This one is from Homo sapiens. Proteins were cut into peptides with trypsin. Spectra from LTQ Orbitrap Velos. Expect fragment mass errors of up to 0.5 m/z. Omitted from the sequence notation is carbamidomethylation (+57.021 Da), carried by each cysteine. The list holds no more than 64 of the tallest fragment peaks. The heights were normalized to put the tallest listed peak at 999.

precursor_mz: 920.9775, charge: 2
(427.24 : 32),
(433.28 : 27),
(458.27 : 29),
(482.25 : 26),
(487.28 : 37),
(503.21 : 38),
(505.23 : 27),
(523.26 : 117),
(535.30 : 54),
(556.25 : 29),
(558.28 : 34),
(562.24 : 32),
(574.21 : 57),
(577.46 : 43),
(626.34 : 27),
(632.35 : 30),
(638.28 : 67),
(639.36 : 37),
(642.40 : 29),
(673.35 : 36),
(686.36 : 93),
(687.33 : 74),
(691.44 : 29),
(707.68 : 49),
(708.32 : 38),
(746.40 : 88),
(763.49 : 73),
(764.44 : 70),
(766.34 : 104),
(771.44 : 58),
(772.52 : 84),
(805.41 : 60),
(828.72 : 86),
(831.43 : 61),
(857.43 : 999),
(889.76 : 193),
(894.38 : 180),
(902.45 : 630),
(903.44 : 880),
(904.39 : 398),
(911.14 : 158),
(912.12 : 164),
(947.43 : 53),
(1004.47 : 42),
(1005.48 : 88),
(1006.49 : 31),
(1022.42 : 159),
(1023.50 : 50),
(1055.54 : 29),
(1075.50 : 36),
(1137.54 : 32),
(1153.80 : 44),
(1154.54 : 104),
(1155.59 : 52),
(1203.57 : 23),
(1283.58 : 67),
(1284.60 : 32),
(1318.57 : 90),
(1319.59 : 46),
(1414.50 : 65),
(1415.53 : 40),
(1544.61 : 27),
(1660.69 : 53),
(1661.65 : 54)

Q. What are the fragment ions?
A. 523.26 = y4 | 638.28 = y5 | 766.34 = y6 | 894.38 = y7 | 1022.42 = y8 | 1154.54 = y9 | 1283.58 = y10 | 642.40 = y10^2 | 772.52 = y12^2 | 828.72 = y13^2 | 427.24 = b4 | 558.28 = b5 | 947.43 = b8 | 1075.50 = b9 | 1203.57 = b10 | 1318.57 = b11 | 1660.69 = b14 | 505.23 = y4-H2O | 1004.47 = y8-H2O | 1005.48 = y8-NH3 | 1137.54 = y9-NH3 | 912.12 = p-H2O^2 | 639.36 = y5 iso1 | 1006.49 = y8-NH3 iso1 | 1023.50 = y8 iso1 | 1155.59 = y9 iso1 | 1284.60 = y10 iso1 | 1319.59 = b11 iso1 | 1661.65 = b14 iso1

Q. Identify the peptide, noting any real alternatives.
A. ALIEMEK[+4.0251]QQQDQVDR[+6.0201], 0.99